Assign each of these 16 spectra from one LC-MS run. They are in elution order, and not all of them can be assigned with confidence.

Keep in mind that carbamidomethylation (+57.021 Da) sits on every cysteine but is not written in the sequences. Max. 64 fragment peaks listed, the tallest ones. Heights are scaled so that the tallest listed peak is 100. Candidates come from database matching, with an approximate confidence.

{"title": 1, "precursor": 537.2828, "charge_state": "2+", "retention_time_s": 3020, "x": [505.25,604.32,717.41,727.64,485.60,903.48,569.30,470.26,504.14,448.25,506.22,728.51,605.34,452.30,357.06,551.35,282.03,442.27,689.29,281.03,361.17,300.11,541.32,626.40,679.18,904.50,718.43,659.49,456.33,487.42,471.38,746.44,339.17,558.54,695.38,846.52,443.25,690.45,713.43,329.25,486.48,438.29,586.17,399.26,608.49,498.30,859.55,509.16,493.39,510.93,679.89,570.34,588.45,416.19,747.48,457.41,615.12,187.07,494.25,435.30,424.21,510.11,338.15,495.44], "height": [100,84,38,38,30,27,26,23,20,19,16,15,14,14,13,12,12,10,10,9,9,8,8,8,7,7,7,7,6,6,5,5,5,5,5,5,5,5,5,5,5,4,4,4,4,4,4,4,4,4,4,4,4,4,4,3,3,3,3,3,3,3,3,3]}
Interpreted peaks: 329.25: a4 | 339.17: b4-18 | 357.06: b4 | 361.17: y3 | 442.27: a5 | 448.25: y4 | 452.30: b5-18 or y9^2 | 470.26: b5 | 471.38: b5 isotope | 505.25: y5 | 506.22: y5 isotope | 541.32: a6 | 551.35: b6-18 | 569.30: b6 | 570.34: b6 isotope | 604.32: y6 | 605.34: y6 isotope | 626.40: b7 | 695.38: b8-18 | 713.43: b8 | 717.41: y7 | 718.43: y7 isotope | 846.52: y8 | 903.48: y9 | 904.50: y9 isotope
Proposed peptide: GIGEIVGSGER - near certain

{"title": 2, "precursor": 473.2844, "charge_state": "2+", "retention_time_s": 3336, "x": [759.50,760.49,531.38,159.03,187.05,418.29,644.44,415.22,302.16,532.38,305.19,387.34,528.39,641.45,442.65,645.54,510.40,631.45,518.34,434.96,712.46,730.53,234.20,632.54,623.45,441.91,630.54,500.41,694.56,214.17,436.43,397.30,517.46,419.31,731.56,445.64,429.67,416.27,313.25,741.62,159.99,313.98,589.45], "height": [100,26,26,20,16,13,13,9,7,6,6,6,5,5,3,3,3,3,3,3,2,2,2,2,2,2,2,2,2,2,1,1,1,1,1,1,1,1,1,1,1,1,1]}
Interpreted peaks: 159.03: a2 | 187.05: b2 | 234.20: y2 | 302.16: b3 | 305.19: y3 | 387.34: a4 | 415.22: b4 | 416.27: b4 isotope | 418.29: y4 | 419.31: y4 isotope | 510.40: b5-18 | 528.39: b5 | 531.38: y5 | 532.38: y5 isotope | 623.45: b6-18 | 641.45: b6 | 644.44: y6 | 645.54: y6 isotope | 712.46: b7 | 759.50: y7 | 760.49: y7 isotope
Proposed peptide: SVDIIIASK - near certain

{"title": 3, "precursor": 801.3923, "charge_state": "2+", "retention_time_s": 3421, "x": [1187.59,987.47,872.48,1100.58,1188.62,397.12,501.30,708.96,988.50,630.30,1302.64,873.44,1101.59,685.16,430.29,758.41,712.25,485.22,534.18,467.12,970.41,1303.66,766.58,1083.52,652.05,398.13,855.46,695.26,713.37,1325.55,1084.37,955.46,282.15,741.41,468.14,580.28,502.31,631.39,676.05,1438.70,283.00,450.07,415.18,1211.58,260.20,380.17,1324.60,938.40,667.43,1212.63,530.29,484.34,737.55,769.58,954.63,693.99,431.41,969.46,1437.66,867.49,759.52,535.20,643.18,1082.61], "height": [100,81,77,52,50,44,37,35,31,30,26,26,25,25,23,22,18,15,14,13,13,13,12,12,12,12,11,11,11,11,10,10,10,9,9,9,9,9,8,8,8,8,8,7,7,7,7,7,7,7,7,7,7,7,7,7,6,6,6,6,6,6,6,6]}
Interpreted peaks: 260.20: y2 | 282.15: b3-18 | 380.17: y7^2 | 397.12: b4-18 | 415.18: b4 | 430.29: y4 | 431.41: y4 isotope | 484.34: y5-17 | 485.22: b5-17 or y9-18^2 | 501.30: y5 | 630.30: y6 | 631.39: y6 isotope | 652.05: y12^2 | 708.96: y13^2 | 712.25: b7-18 | 737.55: y14^2 | 741.41: y7-17 | 758.41: y7 | 759.52: y7 isotope | 855.46: y8-17 | 872.48: y8 | 873.44: y8 isotope | 969.46: y9-18 | 970.41: y9-17 | 987.47: y9 | 988.50: y9 isotope | 1082.61: y10-18 | 1083.52: y10-17 or b10-18 | 1100.58: y10 | 1101.59: y10 isotope | 1187.59: y11 | 1188.62: y11 isotope | 1211.58: b12-18 | 1212.63: b12-18 isotope | 1302.64: y12 | 1303.66: y12 isotope | 1324.60: b13-18 | 1325.55: b13-17 | 1437.66: b14-18 | 1438.70: b14-17
Proposed peptide: QGNN[Deamidated]SLDNQEAGLLK - very likely

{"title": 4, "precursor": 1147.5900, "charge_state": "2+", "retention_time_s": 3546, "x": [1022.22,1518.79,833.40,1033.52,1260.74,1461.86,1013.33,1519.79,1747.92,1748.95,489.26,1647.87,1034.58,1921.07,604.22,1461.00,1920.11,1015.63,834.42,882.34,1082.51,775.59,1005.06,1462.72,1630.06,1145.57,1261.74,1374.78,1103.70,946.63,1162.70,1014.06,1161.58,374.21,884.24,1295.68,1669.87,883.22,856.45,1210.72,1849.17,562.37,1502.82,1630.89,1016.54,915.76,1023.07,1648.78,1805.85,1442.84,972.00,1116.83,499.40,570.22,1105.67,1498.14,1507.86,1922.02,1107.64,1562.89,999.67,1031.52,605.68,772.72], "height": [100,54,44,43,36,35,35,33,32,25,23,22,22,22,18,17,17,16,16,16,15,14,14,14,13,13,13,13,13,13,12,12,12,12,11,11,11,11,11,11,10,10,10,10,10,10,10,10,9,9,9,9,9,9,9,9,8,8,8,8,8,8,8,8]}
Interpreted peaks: 374.21: y4 | 489.26: y5 | 604.22: y6 | 775.59: b7 | 833.40: y8 | 834.42: y8 isotope | 946.63: y9 | 1015.63: y10-18 | 1033.52: y10 | 1105.67: a11 | 1161.58: y11 | 1260.74: y12 | 1461.86: b14 | 1502.82: y15-17 | 1519.79: y15 | 1562.89: b15 | 1647.87: y16 | 1648.78: y16 isotope | 1805.85: b17 | 1921.07: b18 | 1922.02: b18 isotope
Proposed peptide: HIPVVTQGSN[Deamidated]VQSLTQDDGVAK - very likely

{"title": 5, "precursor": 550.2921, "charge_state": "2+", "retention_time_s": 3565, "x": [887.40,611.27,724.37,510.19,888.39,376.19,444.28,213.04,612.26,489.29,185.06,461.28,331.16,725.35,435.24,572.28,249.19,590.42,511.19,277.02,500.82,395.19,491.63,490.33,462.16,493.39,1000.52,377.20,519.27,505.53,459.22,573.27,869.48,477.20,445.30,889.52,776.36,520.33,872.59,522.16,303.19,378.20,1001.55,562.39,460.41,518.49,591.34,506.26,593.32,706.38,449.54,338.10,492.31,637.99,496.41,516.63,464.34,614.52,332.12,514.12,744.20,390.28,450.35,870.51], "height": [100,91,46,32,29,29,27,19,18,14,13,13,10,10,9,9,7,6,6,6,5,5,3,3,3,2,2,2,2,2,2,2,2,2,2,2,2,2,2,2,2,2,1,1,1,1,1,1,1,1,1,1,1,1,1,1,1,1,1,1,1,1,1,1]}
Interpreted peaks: 185.06: a2 | 213.04: b2 | 376.19: b3 | 395.19: y3 | 435.24: y7-18^2 | 444.28: y7^2 | 461.28: a4 | 489.29: b4 | 490.33: b4 isotope | 500.82: y8^2 | 510.19: y4 | 511.19: y4 isotope | 572.28: b5-18 | 573.27: b5-18 isotope | 590.42: b5 | 591.34: b5 isotope | 611.27: y5 | 612.26: y5 isotope | 724.37: y6 | 725.35: y6 isotope | 869.48: y7-18 | 870.51: y7-18 isotope | 887.40: y7 | 888.39: y7 isotope | 1000.52: y8 | 1001.55: y8 isotope
Proposed peptide: VLYITN[Deamidated]GYR - near certain

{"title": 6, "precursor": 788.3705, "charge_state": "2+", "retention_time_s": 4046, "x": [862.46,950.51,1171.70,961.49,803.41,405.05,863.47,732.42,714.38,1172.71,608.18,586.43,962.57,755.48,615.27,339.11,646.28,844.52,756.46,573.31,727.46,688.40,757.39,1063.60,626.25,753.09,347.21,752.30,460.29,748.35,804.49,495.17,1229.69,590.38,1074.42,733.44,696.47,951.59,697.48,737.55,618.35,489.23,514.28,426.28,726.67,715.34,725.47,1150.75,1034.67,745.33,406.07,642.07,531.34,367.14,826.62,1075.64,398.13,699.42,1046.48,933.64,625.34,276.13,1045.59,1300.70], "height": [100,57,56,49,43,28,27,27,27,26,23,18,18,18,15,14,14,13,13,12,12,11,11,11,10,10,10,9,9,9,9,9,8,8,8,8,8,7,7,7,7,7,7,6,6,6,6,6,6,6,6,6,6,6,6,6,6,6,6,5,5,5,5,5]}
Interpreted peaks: 276.13: b2 | 347.21: y3 | 405.05: b3 | 406.07: b3 isotope | 460.29: y4 | 573.31: y5 | 586.43: y11^2 | 615.27: b5 | 688.40: y6 | 696.47: b6-18 | 699.42: y13-18^2 | 714.38: b6 | 715.34: b6 isotope | 844.52: y8-18 | 862.46: y8 | 863.47: y8 isotope | 961.49: y9 | 962.57: y9 isotope | 1171.70: y11 | 1172.71: y11 isotope | 1229.69: b11 | 1300.70: y12
Proposed peptide: CDEPIVSSDIIGDR - near certain

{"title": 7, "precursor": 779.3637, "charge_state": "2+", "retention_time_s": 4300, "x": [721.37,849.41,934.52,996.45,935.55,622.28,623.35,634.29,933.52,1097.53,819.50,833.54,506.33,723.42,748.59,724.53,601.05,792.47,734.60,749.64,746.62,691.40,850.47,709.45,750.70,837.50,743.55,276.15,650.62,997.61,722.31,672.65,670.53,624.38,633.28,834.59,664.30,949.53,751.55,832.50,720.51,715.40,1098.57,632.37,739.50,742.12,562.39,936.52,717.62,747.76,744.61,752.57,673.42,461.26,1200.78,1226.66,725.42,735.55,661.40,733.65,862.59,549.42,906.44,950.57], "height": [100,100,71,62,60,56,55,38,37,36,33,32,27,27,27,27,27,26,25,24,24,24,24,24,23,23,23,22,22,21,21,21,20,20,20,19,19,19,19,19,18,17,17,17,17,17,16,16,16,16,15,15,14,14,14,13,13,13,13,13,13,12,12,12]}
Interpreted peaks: 276.15: y2 | 461.26: b4 | 506.33: y4 | 549.42: y10^2 | 562.39: b5 | 634.29: y5 | 670.53: y12^2 | 691.40: b6-18 | 709.45: b6 | 721.37: y6 | 722.31: y6 isotope | 792.47: y7 | 819.50: b8-18 | 837.50: b8 | 849.41: y8 | 850.47: y8 isotope | 906.44: b9-18 | 996.45: y9 | 997.61: y9 isotope | 1097.53: y10 | 1098.57: y10 isotope | 1226.66: y11
Proposed peptide: AFLETFGASQN[Deamidated]DTR - very likely or AFLETFGASQ[Deamidated]NDTR - long shot

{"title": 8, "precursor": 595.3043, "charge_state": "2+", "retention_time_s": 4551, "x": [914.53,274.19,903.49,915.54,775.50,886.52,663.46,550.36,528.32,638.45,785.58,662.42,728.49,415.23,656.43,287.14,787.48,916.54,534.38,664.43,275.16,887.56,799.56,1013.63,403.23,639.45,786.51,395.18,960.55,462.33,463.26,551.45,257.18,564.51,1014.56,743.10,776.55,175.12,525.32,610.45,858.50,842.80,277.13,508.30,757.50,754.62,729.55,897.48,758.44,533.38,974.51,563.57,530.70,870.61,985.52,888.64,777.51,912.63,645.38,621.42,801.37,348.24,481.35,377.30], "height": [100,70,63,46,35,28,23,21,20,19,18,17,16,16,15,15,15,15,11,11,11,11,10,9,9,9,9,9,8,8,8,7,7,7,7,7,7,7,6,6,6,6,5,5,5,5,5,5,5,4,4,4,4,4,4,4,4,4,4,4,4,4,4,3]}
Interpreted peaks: 287.14: y3 | 403.23: b4 | 415.23: y4 | 528.32: y5 | 534.38: b5 | 645.38: b6-17 | 656.43: y6 | 662.42: b6 | 757.50: b7-18 | 775.50: b7 | 776.55: b7 isotope | 787.48: y7 | 886.52: y8 | 887.56: y8 isotope | 903.49: b8 | 960.55: b9
Proposed peptide: FVGVMQIQGPN - near certain

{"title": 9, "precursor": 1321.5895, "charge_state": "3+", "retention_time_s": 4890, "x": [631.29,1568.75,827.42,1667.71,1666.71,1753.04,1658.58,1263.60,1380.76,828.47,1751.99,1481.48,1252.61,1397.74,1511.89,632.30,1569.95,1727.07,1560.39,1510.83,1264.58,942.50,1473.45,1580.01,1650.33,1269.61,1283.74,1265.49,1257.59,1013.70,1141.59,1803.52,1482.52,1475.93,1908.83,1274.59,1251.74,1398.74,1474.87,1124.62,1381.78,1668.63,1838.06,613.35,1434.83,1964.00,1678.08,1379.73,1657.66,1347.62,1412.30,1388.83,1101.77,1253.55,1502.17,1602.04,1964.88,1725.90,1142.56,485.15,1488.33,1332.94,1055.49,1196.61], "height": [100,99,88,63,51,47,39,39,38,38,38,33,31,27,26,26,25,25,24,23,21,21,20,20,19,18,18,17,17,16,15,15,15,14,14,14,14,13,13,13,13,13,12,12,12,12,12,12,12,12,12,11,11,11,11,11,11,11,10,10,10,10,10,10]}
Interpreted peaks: 613.35: y5-18 | 631.29: y5 | 632.30: y5 isotope | 827.42: y7 | 828.47: y7 isotope | 942.50: y8 | 1055.49: y18-18^2 | 1124.62: y10-17 | 1141.59: y10 | 1142.56: y10 isotope | 1252.61: y11-17 | 1253.55: y11-17 isotope | 1263.60: y32^3 | 1269.61: y11 | 1274.59: b22-18^2 | 1283.74: b22^2 | 1347.62: b23^2 | 1379.73: y12-18 | 1397.74: y12 | 1398.74: y12 isotope | 1475.93: b25^2 | 1502.17: b26-18^2 | 1510.83: y13 | 1568.75: b27^2 | 1666.71: b29^2 | 1725.90: y15 | 1751.99: y29^2 | 1908.83: b33^2
Proposed peptide: SSPSTPTSWYDHQTEMQ[Deamidated]SWSQIQQQADPVPEEEK - toss-up or SSPSTPTSWYDHQTEMQSWSQ[Deamidated]IQQQADPVPEEEK - long shot or SSPSTPTSWYDHQ[Deamidated]TEMQSWSQIQQQADPVPEEEK - long shot

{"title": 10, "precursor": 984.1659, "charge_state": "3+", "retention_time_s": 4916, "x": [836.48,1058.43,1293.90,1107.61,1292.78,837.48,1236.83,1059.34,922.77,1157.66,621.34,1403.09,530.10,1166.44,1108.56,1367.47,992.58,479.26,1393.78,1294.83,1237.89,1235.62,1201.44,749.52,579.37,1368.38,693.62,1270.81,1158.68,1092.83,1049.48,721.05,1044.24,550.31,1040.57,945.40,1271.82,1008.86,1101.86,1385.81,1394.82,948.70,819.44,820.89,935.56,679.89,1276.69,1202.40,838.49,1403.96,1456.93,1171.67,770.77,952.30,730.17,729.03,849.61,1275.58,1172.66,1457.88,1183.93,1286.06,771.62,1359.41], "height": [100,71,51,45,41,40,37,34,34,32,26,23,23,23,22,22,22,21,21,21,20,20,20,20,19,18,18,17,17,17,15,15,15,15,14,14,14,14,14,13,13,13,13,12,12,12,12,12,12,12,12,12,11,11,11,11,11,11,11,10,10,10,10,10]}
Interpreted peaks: 479.26: y4 or b5 | 530.10: b10^2 | 550.31: y5 | 579.37: b11^2 | 621.34: y6 | 693.62: b13^2 | 729.03: b14^2 | 749.52: y7 | 819.44: y8-17 | 836.48: y8 | 837.48: y8 isotope | 849.61: b17-18^2 | 922.77: b18^2 | 935.56: y9 | 992.58: y10 | 1008.86: b20^2 | 1040.57: b10-18 | 1058.43: b21^2 | 1101.86: b22^2 | 1107.61: y11 | 1108.56: y11 isotope | 1157.66: b11 | 1158.68: b11 isotope | 1201.44: b24^2 | 1235.62: y12 | 1236.83: y24^2 or b25^2 | 1270.81: b12 | 1271.82: b12 isotope | 1292.78: y13 | 1293.90: b26^2 | 1367.47: b27^2 | 1385.81: b13 | 1393.78: y14 or b28-18^2 | 1456.93: b14 | 1457.88: b14 isotope
Proposed peptide: VPNAPHESLLVIDATTGQN[Deamidated]GVSQAANFAK - near certain

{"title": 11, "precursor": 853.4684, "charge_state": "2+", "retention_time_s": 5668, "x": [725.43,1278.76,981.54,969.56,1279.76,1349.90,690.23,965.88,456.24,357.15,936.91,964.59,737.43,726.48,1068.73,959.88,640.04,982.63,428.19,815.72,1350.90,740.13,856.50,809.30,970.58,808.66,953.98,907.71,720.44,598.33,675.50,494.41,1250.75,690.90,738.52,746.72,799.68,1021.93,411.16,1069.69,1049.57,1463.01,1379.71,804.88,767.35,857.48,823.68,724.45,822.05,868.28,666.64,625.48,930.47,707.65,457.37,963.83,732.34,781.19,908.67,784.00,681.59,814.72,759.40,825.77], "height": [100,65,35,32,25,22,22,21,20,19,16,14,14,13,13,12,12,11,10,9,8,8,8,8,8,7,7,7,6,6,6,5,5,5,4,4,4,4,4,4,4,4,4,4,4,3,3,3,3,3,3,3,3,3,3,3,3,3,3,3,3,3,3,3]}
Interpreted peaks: 357.15: b3 | 411.16: b4-17 | 428.19: b4 | 456.24: y4 | 457.37: y4 isotope | 640.04: y12^2 | 675.50: y13^2 | 720.44: b7-17 | 725.43: y7 | 726.48: y7 isotope | 737.43: b7 | 738.52: b7 isotope | 856.50: y8 | 857.48: y8 isotope | 964.59: b9-17 | 969.56: y9 | 970.58: y9 isotope | 981.54: b9 | 982.63: b9 isotope | 1068.73: y10 | 1069.69: y10 isotope | 1250.75: b12 | 1278.76: y12 | 1279.76: y12 isotope | 1349.90: y13 | 1350.90: y13 isotope | 1463.01: y14
Proposed peptide: NEIAPIVLMPGDPLRA - near certain

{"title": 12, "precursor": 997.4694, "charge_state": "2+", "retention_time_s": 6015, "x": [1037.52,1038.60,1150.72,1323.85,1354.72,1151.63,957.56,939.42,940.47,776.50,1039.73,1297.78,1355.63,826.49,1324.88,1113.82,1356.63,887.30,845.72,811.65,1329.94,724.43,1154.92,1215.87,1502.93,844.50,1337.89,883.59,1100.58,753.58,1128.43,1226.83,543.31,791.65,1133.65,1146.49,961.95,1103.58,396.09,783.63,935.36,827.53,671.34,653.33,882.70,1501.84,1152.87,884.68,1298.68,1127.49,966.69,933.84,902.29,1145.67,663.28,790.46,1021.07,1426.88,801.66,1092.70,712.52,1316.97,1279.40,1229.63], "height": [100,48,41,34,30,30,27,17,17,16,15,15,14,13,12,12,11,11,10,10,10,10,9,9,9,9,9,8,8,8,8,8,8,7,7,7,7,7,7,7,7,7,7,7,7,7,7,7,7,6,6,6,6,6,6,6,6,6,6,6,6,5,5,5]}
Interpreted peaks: 653.33: y5 | 724.43: y6 | 811.65: y7 | 826.49: b7-18 | 827.53: b7-18 isotope | 844.50: b7 | 883.59: y15^2 | 940.47: y8 | 957.56: b8 | 1037.52: y9 | 1038.60: y9 isotope | 1133.65: y10-17 | 1150.72: y10 | 1151.63: y10 isotope | 1297.78: y11 | 1298.68: y11 isotope | 1354.72: y12 | 1355.63: y12 isotope | 1501.84: y13
Proposed peptide: VEYTFGFLPESAYLN[Deamidated]DK - very likely

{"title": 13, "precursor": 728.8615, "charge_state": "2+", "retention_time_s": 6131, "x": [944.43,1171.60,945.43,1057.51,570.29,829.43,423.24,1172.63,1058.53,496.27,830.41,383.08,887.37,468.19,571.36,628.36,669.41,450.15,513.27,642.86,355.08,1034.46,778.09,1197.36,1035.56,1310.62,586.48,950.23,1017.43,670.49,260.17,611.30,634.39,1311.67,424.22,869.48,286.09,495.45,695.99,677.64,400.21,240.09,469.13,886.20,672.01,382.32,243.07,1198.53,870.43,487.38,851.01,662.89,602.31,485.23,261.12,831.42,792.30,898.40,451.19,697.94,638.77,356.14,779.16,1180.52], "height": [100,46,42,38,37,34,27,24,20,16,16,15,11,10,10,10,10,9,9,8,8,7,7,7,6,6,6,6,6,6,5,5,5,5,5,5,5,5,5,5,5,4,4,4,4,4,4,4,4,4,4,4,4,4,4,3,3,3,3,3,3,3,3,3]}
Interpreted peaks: 243.07: y2-17 | 260.17: y2 | 286.09: b3 | 383.08: b4-17 | 400.21: b4 | 423.24: y3 | 424.22: y3 isotope | 485.23: a5 | 496.27: b5-17 | 513.27: b5 | 570.29: y4 | 571.36: y4 isotope | 586.48: y9^2 | 611.30: b6-17 | 628.36: b6 | 642.86: y10^2 | 669.41: y5 | 829.43: y6 | 830.41: y6 isotope | 869.48: b8-18 | 887.37: b8 | 944.43: y7 | 945.43: y7 isotope | 1017.43: b9-17 | 1034.46: b9 | 1057.51: y8 | 1058.53: y8 isotope | 1171.60: y9 | 1172.63: y9 isotope | 1180.52: b10-17 | 1310.62: b11 | 1311.67: b11 isotope
Proposed peptide: N[Deamidated]GINLDCVFYLK - likely

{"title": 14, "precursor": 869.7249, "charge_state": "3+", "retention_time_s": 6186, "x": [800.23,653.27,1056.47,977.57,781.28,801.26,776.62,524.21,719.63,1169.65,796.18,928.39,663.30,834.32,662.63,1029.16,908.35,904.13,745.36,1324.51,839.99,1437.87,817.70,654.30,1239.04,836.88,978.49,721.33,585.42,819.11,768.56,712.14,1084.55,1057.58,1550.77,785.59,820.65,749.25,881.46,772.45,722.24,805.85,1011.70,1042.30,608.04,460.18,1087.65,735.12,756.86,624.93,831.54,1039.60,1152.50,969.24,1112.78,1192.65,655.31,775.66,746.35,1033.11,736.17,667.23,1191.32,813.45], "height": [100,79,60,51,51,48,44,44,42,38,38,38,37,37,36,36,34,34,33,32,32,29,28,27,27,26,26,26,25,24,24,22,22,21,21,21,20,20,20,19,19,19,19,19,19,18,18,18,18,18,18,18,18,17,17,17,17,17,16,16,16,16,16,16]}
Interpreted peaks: 524.21: y4 | 585.42: y9^2 | 653.27: y5 | 654.30: y5 isotope | 662.63: b12^2 | 719.63: b13^2 | 721.33: b7 | 800.23: y6 | 801.26: y6 isotope | 839.99: b15^2 | 904.13: b16^2 | 928.39: y7 | 977.57: b17^2 | 1029.16: y17^2 | 1033.11: b18-18^2 | 1042.30: b18^2 | 1056.47: y8 | 1057.58: y8 isotope | 1152.50: y9-17 | 1169.65: y9 | 1324.51: b12 | 1550.77: b14
Proposed peptide: NSYGQGNNNFDLILQQFESDM[Oxidation]R picked at isotope +1 - very likely

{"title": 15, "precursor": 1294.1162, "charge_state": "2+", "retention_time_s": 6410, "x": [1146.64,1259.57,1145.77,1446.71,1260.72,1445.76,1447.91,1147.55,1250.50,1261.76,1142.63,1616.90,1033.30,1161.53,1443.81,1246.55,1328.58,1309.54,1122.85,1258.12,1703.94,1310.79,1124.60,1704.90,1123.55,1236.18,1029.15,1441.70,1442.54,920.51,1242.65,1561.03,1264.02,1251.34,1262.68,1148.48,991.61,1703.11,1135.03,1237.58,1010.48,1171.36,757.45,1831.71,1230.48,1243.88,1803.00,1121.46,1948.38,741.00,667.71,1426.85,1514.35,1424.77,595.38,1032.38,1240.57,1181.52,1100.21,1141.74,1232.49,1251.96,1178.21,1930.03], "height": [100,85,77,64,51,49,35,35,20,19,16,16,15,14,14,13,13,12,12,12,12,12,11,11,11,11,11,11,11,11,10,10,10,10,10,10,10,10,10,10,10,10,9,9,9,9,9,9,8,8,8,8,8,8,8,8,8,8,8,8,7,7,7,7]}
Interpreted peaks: 757.45: y6 | 920.51: y7 | 1010.48: b9-18 | 1123.55: b10-18 | 1141.74: b10 | 1145.77: y9 | 1242.65: y10-18 | 1260.72: y10 | 1261.76: y10 isotope | 1309.54: b11-18 | 1446.71: y11 | 1447.91: y11 isotope | 1616.90: y13 | 1703.94: y14 | 1704.90: y14 isotope | 1930.03: y16-18
Proposed peptide: EFSYLDESGIWN[Deamidated]PQYQIELVR - toss-up or EFSYLDESGIWNPQ[Deamidated]YQIELVR - long shot

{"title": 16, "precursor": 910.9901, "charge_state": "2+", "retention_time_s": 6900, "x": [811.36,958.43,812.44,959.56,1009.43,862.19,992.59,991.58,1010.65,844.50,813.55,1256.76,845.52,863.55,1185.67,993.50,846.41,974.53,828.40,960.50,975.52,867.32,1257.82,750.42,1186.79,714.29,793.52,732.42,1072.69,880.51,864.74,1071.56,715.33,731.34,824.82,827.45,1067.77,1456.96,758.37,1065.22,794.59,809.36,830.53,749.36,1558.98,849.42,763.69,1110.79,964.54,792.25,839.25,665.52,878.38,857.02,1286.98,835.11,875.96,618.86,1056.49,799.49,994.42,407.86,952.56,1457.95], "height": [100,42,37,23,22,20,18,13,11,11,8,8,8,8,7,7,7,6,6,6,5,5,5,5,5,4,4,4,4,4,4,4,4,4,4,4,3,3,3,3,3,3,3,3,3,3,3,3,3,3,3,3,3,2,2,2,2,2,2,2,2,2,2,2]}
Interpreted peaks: 714.29: y6 | 731.34: b7-18 | 732.42: b7-17 | 749.36: b7 | 811.36: y7 | 812.44: y7 isotope | 844.50: b8-18 | 862.19: b8 | 958.43: y8 | 959.56: y8 isotope | 991.58: b9-18 | 992.59: b9-17 | 993.50: b9-17 isotope | 1009.43: b9 | 1071.56: y9 | 1256.76: y11 | 1257.82: y11 isotope
Proposed peptide: SLYSLANLFPPELIDK picked at isotope +1 - long shot

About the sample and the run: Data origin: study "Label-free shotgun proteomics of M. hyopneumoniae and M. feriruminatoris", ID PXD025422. The study's record names Mesomycoplasma hyopneumoniae 232 and Mycoplasma feriruminatoris. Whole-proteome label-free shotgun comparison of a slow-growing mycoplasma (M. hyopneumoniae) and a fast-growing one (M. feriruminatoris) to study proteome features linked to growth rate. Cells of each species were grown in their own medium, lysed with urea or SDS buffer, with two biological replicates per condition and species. Peptides were produced with trypsin as the protease. Spectra from LTQ Orbitrap Velos, fragmentation method CID. Expect fragment mass errors of up to 0.5 m/z.